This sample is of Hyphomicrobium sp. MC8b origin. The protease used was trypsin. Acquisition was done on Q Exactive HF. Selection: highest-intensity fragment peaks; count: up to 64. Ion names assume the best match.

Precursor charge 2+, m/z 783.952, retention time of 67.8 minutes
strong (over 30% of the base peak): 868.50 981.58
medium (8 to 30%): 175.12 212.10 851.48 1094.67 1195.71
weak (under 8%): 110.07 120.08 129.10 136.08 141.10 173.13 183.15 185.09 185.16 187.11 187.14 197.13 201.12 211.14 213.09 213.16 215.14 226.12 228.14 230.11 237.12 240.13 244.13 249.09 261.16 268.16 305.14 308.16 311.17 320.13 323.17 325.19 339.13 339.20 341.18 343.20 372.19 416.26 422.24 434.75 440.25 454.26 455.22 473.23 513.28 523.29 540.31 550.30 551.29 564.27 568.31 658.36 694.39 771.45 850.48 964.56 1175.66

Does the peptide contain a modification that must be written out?
The answer is no.

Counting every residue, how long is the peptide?
16 amino acid residues.

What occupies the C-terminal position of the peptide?
That is arginine (R).

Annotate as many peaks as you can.
175.12 -> y(1); 183.15 -> int. IP-CO; 187.11 -> int. SV; 187.14 -> int. TI-CO; 197.13 -> int. TI-H2O; 211.14 -> int. IP; 212.10 -> int. QT-H2O; 215.14 -> int. TI; 226.12 -> b(3)-H2O; 228.14 -> int. VQ; 230.11 -> int. QT; 244.13 -> b(3); 268.16 -> int. PLG; 325.19 -> int. QTI-H2O; 339.20 -> int. PLGA; 343.20 -> int. QTI; 372.19 -> b(4); 416.26 -> y(4); 434.75 -> y(9)^2; 455.22 -> b(5)-H2O; 473.23 -> b(5); 513.28 -> y(5)-NH3; 568.31 -> b(6)-H2O; 658.36 -> y(7); 771.45 -> y(8); 851.48 -> y(9)-NH3; 868.50 -> y(9); 964.56 -> y(10)-NH3; 981.58 -> y(10); 1094.67 -> y(11); 1195.71 -> y(12)

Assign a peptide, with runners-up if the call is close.
GSVQTIIPLGANGAIR
Certainty: 99%

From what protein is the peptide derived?
C-terminal processing peptidase-3. Serine peptidase. MEROPS family S41A (SAMN04488557_3628, A0A1I7NU60, Hyphomicrobium facile), residues 326 to 341; the same sequence is also encoded elsewhere (other genes: 1).

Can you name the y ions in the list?
y1, y4, y7, y8, y9, y10, y11 and y12.

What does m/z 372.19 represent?
m/z 372.19 is assigned as b(4), that is, the first 4 residues (GSVQ), charge 1+.